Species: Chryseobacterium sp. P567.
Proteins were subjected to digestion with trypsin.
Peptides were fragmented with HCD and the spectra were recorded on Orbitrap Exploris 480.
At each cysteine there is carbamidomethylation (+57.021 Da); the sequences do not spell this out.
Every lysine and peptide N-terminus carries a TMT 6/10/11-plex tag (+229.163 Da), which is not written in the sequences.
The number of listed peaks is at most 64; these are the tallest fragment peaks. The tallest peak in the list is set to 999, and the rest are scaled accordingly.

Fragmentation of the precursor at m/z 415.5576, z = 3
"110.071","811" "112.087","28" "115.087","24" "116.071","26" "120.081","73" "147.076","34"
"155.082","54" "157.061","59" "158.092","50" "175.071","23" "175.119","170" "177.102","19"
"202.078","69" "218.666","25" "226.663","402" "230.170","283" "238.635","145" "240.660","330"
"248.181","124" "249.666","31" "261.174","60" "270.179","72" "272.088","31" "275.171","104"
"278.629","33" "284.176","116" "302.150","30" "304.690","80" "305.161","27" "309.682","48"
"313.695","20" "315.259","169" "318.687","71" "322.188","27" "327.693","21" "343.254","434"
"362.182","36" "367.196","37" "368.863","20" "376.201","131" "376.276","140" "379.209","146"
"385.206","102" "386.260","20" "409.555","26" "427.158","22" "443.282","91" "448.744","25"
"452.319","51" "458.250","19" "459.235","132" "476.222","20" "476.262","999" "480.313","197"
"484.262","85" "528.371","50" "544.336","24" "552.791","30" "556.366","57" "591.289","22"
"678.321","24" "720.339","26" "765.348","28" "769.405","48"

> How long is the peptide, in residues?
Peptide length = 9 residues.

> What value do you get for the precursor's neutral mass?
1243.651 Da; that is (m/z − 1.00728) times 3.

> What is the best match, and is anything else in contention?
IHSSDPGFR
Assignment confidence: high

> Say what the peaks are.
immonium H 110.071 | immonium R-NH3 112.087 | immonium F 120.081 | internal-SS-CO 147.076 | internal-PG 155.082 | internal-SS-H2O 157.061 | y1-NH3 158.092 | internal-SS 175.071 | y1 175.119 | tag ion 230.170 | y4²⁺ 238.635 | b2²⁺ 240.660 | b3-H2O²⁺ 275.171 | b3²⁺ 284.176 | internal-PGF 302.150 | y2-NH3 305.161 | a1 315.259 | b4-H2O²⁺ 318.687 | y2 322.188 | b4²⁺ 327.693 | b1 343.254 | y3-NH3 362.182 | b5-H2O²⁺ 376.201 | y3 379.209 | b5²⁺ 385.206 | precursor-H2O³⁺ 409.555 | internal-HSSD 427.158 | a2 452.319 | y4-H2O 458.250 | y4-NH3 459.235 | y4 476.262 | b2 480.313 | y5 591.289 | y6 678.321 | y7 765.348 | b5 769.405

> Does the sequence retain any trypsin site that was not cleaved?
No missed sites.

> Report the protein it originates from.
Uncharacterized protein (EG352_19655, A0A1Z3W8G5, Chryseobacterium indologenes), residues 79 to 87; it is shared, with other genes numbering 4.